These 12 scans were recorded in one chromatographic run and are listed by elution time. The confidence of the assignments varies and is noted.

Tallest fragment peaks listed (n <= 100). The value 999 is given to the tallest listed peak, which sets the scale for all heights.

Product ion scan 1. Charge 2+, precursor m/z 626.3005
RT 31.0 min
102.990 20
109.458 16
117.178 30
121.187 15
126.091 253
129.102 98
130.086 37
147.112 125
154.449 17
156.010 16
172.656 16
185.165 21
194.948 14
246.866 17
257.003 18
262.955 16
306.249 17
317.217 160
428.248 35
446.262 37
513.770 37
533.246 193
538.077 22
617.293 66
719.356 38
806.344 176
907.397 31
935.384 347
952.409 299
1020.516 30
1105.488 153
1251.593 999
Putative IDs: {"RFNDGTDEK[+42.0106]K": "90%"}
Fragment matches: 126.091 imm. K(ac)-NH3; 129.102 y1-H2O+; 130.086 y1-NH3+; 147.112 y1+; 317.217 y2+; 428.248 y3-H2O+; 446.262 y3+; 533.246 b4+; 617.293 precursor-H2O++; 719.356 y6+; 806.344 b7+; 935.384 b8+; 1105.488 b9+; 1251.593 precursor+

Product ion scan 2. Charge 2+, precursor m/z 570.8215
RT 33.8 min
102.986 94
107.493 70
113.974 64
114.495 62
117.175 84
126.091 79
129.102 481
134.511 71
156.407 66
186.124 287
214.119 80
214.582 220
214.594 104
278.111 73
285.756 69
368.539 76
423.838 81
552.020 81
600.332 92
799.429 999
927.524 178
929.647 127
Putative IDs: {"NVKPEDIK[+42.0106]R": "90%"}
Fragment matches: 126.091 imm. K(ac)-NH3; 186.124 a2+; 214.119 b2+; 799.429 y6+; 927.524 y7+

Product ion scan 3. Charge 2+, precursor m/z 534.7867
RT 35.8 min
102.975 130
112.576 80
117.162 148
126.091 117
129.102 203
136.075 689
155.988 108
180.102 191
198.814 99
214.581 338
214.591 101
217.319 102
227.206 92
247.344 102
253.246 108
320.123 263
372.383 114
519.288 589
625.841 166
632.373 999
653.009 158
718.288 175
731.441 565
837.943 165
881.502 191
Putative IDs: {"SSYVLSK[+42.0106]SR": "90%"}
Fragment matches: 126.091 imm. K(ac)-NH3; 136.075 imm. Y; 320.123 b3-H2O+; 519.288 y4+; 632.373 y5+; 731.441 y6+

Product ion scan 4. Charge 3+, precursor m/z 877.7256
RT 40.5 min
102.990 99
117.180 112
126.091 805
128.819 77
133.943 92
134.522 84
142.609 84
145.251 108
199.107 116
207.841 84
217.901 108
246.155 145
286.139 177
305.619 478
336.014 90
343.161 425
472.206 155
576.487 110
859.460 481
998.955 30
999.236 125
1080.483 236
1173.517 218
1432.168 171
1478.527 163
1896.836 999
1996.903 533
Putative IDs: {"DK[+42.0106]GEYVC[+57.0215]DC[+57.0215]GTDTTKANVTVEAR": "90%"}
Fragment matches: 126.091 imm. K(ac)-NH3; 246.155 y2+; 286.139 b2+; 343.161 b3+; 472.206 b4+; 859.460 y8+; 998.955 y18++; 1080.483 y19++; 1173.517 y21++; 1996.903 y18+

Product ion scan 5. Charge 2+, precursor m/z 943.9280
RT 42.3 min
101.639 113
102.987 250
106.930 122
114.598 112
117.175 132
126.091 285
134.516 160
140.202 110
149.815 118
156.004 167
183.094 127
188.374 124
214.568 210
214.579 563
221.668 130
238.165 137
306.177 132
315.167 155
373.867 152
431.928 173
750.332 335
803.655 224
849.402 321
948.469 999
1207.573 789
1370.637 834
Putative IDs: {"SDSGK[+42.0106]YC[+57.0215]VVVENSTGSR": "90%"}
Fragment matches: 126.091 imm. K(ac)-NH3; 315.167 int(SGK[+42.0106]); 750.332 y7+; 849.402 y8+; 948.469 y9+; 1207.573 y11+; 1370.637 y12+

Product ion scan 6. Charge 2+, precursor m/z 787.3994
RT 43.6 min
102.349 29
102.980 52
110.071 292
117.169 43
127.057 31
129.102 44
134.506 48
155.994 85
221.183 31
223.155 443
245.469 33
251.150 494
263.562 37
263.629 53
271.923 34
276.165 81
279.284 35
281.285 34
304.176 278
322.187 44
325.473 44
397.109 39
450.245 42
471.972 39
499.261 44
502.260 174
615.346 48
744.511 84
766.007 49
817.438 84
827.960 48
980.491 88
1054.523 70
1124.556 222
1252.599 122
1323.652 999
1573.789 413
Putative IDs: {"HLAQGSYTTLPETR": "99%"}
Fragment matches: 110.071 imm. H; 223.155 a2+; 251.150 b2+; 276.165 y2+; 304.176 b3-H2O+; 322.187 b3+; 450.245 b4+; 502.260 y4+; 615.346 y5+; 817.438 y7+; 1054.523 b10-H2O+; 1124.556 y10+; 1323.652 y12+; 1573.789 precursor+

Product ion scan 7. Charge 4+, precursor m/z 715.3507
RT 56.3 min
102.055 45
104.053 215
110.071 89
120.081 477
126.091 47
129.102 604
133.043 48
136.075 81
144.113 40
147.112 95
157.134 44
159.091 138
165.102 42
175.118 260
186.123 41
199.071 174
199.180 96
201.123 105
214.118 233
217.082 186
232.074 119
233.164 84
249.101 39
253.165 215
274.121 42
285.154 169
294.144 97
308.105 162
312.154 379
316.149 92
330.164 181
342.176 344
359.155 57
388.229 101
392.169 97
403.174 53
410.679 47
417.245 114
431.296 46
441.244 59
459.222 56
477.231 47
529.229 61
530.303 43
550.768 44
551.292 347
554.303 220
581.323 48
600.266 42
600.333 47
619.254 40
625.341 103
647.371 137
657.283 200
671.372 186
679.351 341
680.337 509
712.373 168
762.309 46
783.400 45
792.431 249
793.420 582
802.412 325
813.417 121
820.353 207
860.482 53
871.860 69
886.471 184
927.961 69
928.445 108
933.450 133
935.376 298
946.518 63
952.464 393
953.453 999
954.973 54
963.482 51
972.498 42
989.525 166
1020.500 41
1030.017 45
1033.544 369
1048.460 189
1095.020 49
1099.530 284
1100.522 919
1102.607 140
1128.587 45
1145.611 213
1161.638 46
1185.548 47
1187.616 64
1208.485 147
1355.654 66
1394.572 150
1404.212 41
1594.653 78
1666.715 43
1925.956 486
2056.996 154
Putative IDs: {"KAITDAAMMAEELKK[+42.0106]EQDTSAHLER": "80%", "KAITDAAMMAEELK[+42.0106]KEQDTSAHLER": "10%"}
Fragment matches under the best match: 102.055 imm. E; 104.053 imm. M; 110.071 imm. H; 126.091 imm. K(ac)-NH3; 175.118 y1+; 417.245 y3+; 554.303 y4+; 600.333 b6+; 625.341 y5+; 671.372 b7+; 712.373 y6+; 802.412 b8+; 813.417 y7+; 927.961 y15++; 928.445 y8+; 933.450 b9+; 954.973 y16-NH3++; 963.482 y16++; 1185.548 y10+; 1355.654 y11+; 1925.956 y16+; 2056.996 y17+

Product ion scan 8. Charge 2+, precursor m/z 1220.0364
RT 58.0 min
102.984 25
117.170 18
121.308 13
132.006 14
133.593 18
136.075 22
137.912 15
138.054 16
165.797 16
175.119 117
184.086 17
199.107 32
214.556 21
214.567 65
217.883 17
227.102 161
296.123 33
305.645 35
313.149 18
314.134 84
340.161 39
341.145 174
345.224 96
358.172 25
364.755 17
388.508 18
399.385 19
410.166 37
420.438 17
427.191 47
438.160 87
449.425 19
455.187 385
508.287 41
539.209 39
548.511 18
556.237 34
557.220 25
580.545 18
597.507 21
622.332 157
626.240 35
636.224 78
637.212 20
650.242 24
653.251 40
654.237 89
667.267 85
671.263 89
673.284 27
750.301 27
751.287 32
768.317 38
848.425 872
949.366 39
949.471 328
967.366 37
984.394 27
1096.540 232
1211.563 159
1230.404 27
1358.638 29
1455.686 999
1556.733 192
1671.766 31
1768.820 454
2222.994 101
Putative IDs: {"DTPENNPDTPFDFTPENYK[+42.0106]R": "99%"}
Fragment matches: 136.075 imm. Y; 175.119 y1+; 199.107 int(TP); 227.102 int(PE); 296.123 b3-H2O+; 314.134 b3+; 341.145 int(PEN); 345.224 y2+; 455.187 int(PENN); 508.287 y3+; 539.209 b5-H2O+; 557.220 b5+; 622.332 y4+; 653.251 b6-H2O+; 654.237 b6-NH3+; 667.267 int(PENNPD); 671.263 b6+; 673.284 int(PDTPFD); 750.301 b7-H2O+; 751.287 b7-NH3+; 768.317 b7+; 848.425 y6+; 949.471 y7+; 967.366 b9-NH3+; 984.394 b9+; 1096.540 y8+; 1211.563 y9+; 1358.638 y10+; 1455.686 y11+; 1556.733 y12+; 1671.766 y13+; 1768.820 y14+; 2222.994 y18+

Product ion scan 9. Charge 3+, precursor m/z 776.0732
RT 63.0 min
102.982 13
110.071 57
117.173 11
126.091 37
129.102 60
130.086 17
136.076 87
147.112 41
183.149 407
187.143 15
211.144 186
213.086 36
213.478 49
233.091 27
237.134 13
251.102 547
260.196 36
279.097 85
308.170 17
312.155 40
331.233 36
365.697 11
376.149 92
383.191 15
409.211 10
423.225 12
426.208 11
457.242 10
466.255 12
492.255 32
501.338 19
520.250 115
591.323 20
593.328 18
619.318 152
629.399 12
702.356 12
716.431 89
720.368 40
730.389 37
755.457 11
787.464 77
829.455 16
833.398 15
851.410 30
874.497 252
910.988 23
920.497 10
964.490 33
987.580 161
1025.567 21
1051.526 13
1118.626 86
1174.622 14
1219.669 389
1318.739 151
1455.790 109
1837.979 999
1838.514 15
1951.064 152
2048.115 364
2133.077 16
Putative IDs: {"DYPLPDVAHVTMLSASQK[+42.0106]ALK": "99%"}
Fragment matches: 110.071 imm. H; 126.091 imm. K(ac)-NH3; 129.102 y1-H2O+; 130.086 y1-NH3+; 136.076 imm. Y; 147.112 y1+; 183.149 int(PL-CO); 211.144 int(PL); 213.086 int(PD); 237.134 int(HV); 251.102 a2+; 260.196 y2+; 279.097 b2+; 308.170 int(VAH); 312.155 int(PDV); 331.233 y3+; 376.149 b3+; 383.191 int(PDVA); 423.225 int(PLPD); 457.242 int(ASQK[+42.0106]); 501.338 y4+; 520.250 int(PDVAH); 593.328 int(PLPDVA); 619.318 int(PDVAHV); 629.399 y5+; 716.431 y6+; 787.464 y7+; 874.497 y8+; 910.988 y17-NH3++; 987.580 y9+; 1118.626 y10+; 1219.669 y11+; 1318.739 y12+; 1455.790 y13+; 1837.979 y17+; 1951.064 y18+; 2048.115 y19+

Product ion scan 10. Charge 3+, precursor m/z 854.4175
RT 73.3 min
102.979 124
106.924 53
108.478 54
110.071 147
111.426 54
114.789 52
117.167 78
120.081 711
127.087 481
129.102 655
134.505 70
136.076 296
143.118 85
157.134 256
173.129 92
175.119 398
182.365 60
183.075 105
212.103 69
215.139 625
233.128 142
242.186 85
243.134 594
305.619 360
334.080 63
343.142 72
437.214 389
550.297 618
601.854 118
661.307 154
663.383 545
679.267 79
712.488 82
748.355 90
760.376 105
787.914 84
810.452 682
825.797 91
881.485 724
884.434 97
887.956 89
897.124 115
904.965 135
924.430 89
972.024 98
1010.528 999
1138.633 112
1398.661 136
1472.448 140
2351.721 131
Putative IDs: {"IEFSK[+42.0106]EQQEDFKEAFLLFDR": "60%", "IEFSKEQQEDFK[+42.0106]EAFLLFDR": "30%"}
Fragment matches under the best match: 120.081 imm. F; 143.118 imm. K(ac); 175.119 y1+; 215.139 a2+; 243.134 b2+; 437.214 y3+; 550.297 y4+; 663.383 y5+; 810.452 y6+; 881.485 y7+; 884.434 y14-H2O++; 1010.528 y8+; 1138.633 y9+

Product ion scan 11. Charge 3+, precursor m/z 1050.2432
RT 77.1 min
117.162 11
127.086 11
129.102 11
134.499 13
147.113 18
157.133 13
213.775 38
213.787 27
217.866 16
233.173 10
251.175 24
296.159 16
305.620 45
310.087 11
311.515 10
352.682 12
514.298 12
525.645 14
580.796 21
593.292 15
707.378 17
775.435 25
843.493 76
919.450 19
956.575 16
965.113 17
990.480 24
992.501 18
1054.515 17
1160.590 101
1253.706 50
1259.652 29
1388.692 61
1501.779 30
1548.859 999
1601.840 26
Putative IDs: {"LATFWHYAK[+42.0106]VELVPPTPAEIPTAIQSVK": "90%"}
Fragment matches: 129.102 y1-H2O+; 147.113 y1+; 157.133 a2+; 296.159 int(PPT); 580.796 b9++; 593.292 int(PPTPAE); 843.493 y8+; 919.450 b7+; 956.575 y9+; 990.480 b8+; 1160.590 b9+; 1253.706 y12+; 1259.652 b10+; 1388.692 b11+; 1501.779 b12+; 1548.859 y15+

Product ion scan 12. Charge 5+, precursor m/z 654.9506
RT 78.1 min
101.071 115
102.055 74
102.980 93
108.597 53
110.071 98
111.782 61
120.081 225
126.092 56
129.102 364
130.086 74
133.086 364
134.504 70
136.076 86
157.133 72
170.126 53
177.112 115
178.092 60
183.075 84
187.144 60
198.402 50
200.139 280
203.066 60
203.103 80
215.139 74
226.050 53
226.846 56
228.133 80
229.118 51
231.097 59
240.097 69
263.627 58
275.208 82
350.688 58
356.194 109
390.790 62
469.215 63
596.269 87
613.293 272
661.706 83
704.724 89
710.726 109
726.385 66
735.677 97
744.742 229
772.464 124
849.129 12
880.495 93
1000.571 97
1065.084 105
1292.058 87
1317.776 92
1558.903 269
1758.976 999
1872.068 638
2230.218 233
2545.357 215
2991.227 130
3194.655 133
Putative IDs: {"NLQQEISDLTEQIAEGGKHIHELEK[+42.0106]IKK": "50%", "NLQQEISDLTEQIAEGGK[+42.0106]HIHELEKIKK": "40%"}
Fragment matches under the best match: 101.071 imm. Q; 102.055 imm. E; 110.071 imm. H; 126.092 imm. K(ac)-NH3; 129.102 y1-H2O+; 130.086 y1-NH3+; 187.144 int(LT-CO); 200.139 a2+; 203.066 int(SD); 203.103 int(TE-CO); 215.139 int(LT); 228.133 b2+; 229.118 int(DL); 231.097 int(TE); 275.208 y2+; 356.194 b3+; 596.269 b5-NH3+; 613.293 b5+; 726.385 b6+; 849.129 y22+++; 1000.571 y17++; 1065.084 y18++; 1558.903 y13+; 1758.976 y15+; 1872.068 y16+; 2230.218 y19+; 2545.357 y22+

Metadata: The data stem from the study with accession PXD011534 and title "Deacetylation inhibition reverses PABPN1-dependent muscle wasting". The sample analysed here came from Mus musculus. Muscle protein reduced (DTT), alkylated (IAA), trypsin-digested; acetyl-lysine peptides enriched with PTMScan immunoaffinity beads, C18 cleanup; one-hour gradient on Q Exactive HF, technical duplicates. Enzyme: trypsin.